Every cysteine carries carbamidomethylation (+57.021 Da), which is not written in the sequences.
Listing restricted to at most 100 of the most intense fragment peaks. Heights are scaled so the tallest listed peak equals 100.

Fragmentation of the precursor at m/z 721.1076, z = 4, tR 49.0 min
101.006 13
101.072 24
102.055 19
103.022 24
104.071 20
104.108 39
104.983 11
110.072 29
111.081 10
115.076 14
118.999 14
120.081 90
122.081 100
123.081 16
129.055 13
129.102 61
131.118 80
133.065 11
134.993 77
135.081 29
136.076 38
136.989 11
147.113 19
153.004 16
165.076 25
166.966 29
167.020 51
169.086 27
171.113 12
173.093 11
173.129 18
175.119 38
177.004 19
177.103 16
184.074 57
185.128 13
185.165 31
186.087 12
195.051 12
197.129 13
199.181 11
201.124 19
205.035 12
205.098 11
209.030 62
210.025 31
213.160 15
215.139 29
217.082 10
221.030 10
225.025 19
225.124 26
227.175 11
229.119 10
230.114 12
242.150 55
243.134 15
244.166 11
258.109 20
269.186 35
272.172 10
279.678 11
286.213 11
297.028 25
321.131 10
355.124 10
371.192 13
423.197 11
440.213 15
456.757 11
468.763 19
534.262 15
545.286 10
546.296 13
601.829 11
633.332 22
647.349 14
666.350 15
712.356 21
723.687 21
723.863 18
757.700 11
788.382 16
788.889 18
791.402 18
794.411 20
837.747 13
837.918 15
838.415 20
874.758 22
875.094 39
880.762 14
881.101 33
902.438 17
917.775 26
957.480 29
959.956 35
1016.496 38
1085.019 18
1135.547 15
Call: LQELQTHLDEVEDELTVSEDNRLR (firm, 99%)
Chemical formula: C120H197N35O47; Monoisotopic mass: 2880.4101 Da; Mass error: -3.1 ppm
Annotation: 101.072 = imm. Q, 102.055 = imm. E, 110.072 = imm. H, 175.119 = y1, 225.124 = b2-17, 242.150 = b2, 279.678 = y4^2, 371.192 = b3, 545.286 = y9^2, 601.829 = y10^2, 666.350 = y11^2, 723.687 = y18^3, 723.863 = y12^2, 788.382 = y13^2, 788.889 = y13^2 isotope, 837.747 = y21^3, 837.918 = y14^2, 838.415 = y14^2 isotope, 880.762 = y22^3, 881.101 = y22^3 isotope, 902.438 = y15^2, 959.956 = y16^2, 1016.496 = y17^2, 1085.019 = y18^2, 1135.547 = y19^2

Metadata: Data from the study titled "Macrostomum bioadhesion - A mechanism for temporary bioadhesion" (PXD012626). The sample material stems from Macrostomum lignano. Sample conditions: strain: DV1. The proteins underwent trypsin digestion. MS/MS on Q Exactive, fragmentation by HCD.